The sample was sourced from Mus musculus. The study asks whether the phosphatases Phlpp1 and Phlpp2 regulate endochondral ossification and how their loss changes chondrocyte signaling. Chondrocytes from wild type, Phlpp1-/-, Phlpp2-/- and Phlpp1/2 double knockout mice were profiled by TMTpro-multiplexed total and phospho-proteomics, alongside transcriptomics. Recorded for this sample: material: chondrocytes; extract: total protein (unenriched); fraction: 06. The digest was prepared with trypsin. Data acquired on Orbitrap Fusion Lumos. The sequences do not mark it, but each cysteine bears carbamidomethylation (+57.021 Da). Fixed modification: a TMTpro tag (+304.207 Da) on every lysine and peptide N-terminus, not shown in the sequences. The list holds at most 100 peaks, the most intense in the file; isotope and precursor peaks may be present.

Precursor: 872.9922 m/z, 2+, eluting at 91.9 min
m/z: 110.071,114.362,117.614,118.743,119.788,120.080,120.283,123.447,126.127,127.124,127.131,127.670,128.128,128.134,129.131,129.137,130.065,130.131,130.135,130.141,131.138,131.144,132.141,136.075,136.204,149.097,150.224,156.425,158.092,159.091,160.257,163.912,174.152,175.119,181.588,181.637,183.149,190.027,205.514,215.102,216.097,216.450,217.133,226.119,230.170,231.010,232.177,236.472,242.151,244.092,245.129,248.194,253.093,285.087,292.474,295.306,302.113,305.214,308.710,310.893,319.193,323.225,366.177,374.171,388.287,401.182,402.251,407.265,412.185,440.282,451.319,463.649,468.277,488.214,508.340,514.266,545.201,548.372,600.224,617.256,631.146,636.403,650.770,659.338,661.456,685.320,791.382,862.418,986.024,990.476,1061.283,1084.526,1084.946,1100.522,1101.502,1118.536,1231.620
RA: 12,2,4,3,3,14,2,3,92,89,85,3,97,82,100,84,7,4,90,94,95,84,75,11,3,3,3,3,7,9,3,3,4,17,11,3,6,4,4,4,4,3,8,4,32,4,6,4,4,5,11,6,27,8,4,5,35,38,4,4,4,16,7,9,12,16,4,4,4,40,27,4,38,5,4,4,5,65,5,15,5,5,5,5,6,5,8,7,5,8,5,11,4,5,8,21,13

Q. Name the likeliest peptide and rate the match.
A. YPFENELPK
ID confidence: 90%

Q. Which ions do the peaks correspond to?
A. reporter ion at 129.131, reporter ion at 128.128, reporter ion at 131.138, reporter ion at 130.141, reporter ion at 126.127, reporter ion at 130.135, reporter ion at 127.124, reporter ion at 127.131, reporter ion at 129.137, reporter ion at 131.144, reporter ion at 128.134, reporter ion at 132.141, y2+ at 548.372, a1+ at 440.282, b1+ at 468.277, cleaved tag at 305.214, y1+ at 451.319, internal PFENE at 617.256, imm F at 120.080, imm Y at 136.075, b6+ at 1084.526, internal PFE at 374.171, y3+ at 661.456, internal PFEN at 488.214, reporter ion at 130.131

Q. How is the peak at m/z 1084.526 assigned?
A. Identity of m/z 1084.526: b6+ - the first 6 residues (YPFENE), charge 1+.